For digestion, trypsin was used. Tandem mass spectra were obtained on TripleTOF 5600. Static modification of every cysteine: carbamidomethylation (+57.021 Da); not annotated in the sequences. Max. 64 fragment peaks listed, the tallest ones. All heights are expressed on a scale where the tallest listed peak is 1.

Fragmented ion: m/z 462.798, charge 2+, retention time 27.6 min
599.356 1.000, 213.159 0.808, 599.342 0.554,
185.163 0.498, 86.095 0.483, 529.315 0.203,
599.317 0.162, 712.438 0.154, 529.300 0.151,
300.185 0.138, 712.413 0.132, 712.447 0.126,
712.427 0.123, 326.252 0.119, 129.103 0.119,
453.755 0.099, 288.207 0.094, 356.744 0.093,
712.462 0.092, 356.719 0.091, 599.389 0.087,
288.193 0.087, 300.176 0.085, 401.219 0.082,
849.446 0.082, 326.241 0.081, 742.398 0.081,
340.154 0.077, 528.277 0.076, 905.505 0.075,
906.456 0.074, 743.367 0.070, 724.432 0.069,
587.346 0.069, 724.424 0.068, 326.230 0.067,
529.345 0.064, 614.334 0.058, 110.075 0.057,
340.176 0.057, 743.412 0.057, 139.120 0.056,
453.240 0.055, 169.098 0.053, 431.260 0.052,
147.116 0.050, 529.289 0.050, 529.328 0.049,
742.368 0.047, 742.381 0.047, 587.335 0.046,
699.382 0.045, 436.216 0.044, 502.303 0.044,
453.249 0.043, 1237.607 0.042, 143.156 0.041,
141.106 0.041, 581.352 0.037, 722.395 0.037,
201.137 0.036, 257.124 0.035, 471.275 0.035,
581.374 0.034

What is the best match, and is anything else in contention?
LVIPAGNLK - near certain, 98%

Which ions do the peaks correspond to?
y(4) 431.260, y(5) 502.303, y(6) 599.356, y(6)^2 300.176, y(7) 712.438, y(7)^2 356.719, b(2) 213.159, b(3) 326.241, y(1)-H2O 129.103, a(2) 185.163, internal PA 169.098, immonium L/I 86.095

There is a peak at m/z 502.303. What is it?
The signal at m/z 502.303 corresponds to y(5), namely the last 5 residues (AGNLK), charge 1+.